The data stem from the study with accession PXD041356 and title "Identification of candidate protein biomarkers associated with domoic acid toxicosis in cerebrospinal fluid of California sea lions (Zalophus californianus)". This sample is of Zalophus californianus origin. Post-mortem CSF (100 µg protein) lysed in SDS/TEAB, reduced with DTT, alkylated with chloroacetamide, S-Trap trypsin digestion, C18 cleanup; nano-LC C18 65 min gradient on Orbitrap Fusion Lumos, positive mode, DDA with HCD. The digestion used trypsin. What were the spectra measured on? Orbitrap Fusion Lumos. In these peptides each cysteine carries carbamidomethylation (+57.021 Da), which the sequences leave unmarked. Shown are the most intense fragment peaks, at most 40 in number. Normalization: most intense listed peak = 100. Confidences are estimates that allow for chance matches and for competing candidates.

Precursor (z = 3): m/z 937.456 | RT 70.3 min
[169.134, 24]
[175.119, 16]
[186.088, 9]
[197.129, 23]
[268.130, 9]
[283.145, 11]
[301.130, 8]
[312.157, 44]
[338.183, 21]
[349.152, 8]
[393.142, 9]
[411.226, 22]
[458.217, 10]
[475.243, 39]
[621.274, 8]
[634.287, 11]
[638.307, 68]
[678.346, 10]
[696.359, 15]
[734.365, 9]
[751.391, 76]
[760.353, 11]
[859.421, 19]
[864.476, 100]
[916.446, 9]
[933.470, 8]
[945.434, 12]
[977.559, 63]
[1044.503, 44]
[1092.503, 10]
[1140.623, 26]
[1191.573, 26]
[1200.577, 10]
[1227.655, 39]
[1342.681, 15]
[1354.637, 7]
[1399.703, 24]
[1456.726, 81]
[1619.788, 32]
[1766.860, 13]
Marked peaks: {"175.119": "y_1 +R", "338.183": "y_2 +Y", "475.243": "y_3 +H", "638.307": "y_4 +Y", "751.391": "y_5 +L", "864.476": "y_6 +I", "977.559": "y_7 +I", "1140.623": "y_8 +Y", "1227.655": "y_9 +S", "1342.681": "y_10 +D", "1399.703": "y_11 +G", "1456.726": "y_12 +G", "1619.788": "y_13 +Y", "1766.860": "y_14 +F", "1200.577": "y_20^2", "197.129": "b_2 +VP", "411.226": "b_4 +VD", "696.359": "b_7 +PST", "859.421": "b_8 +Y", "916.446": "b_9 +G", "1044.503": "b_10 +Q", "1191.573": "b_11 +F", "1354.637": "b_12 +Y", "458.217": "y_3-NH3", "621.274": "y_4-NH3", "734.365": "y_5-NH3", "678.346": "b_7-H2O", "169.134": "a_2", "186.088": "internal GQ", "301.130": "internal YH", "312.157": "internal PVD", "349.152": "internal YGQ", "393.142": "internal YGGD", "634.287": "internal PSTYGQ"}
Top hit: VPVDPSTYGQFYGGDSYIILYHYR
Estimated confidence: fairly confident
Next best: PVVDPSTYGQFYGGDSYIILYHYR (doubtful)
Two adjacent residues could be the other way round.
Modified residues: none
Monoisotopic mass: 2809.3388 Da
Share of listed intensity explained: 94%
Cleavages seen: 19 of 23
Protein match: Gelsolin (GSN, A0A6P9FCQ6)
Protein's organism: Zalophus californianus